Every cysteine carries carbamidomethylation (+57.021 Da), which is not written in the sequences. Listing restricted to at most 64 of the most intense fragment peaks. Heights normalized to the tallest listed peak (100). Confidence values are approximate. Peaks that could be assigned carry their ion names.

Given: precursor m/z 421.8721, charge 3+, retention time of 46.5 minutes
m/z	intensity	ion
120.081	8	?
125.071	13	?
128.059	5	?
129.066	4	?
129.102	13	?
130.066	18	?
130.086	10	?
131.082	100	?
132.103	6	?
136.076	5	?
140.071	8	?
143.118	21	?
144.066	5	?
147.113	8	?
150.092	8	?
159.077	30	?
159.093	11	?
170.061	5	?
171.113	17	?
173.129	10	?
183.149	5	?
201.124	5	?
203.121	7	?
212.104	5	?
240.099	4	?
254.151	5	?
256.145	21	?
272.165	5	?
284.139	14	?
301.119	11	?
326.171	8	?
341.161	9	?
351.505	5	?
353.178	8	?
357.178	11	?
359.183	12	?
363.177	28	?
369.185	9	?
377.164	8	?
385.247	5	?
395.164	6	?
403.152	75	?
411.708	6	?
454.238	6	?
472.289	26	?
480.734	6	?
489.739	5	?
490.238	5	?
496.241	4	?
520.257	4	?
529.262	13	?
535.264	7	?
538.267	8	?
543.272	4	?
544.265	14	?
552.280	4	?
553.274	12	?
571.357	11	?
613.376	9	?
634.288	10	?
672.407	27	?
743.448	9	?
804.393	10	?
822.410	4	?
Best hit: no peptide assigned
Neutral mass: 1262.594 Da

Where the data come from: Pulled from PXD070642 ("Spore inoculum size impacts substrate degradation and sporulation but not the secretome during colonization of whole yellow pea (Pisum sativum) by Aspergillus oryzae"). The study's record names Lathyrus oleraceus and Aspergillus oryzae RIB40. The study asks how spore inoculum size affects solid-state fermentation of whole yellow pea by Aspergillus oryzae, grown for 7 days. Aqueous extracts of colonized peas from different inoculum sizes were compared by secretome proteomics, alongside enzyme assays, colonization, biomass loss and sporulation. Experimental condition: material: aqueous extract of colonized pea; time: 7 days; medium: whole yellow pea (solid-state fermentation). enzyme=trypsin. Acquisition was done on Orbitrap Exploris 480.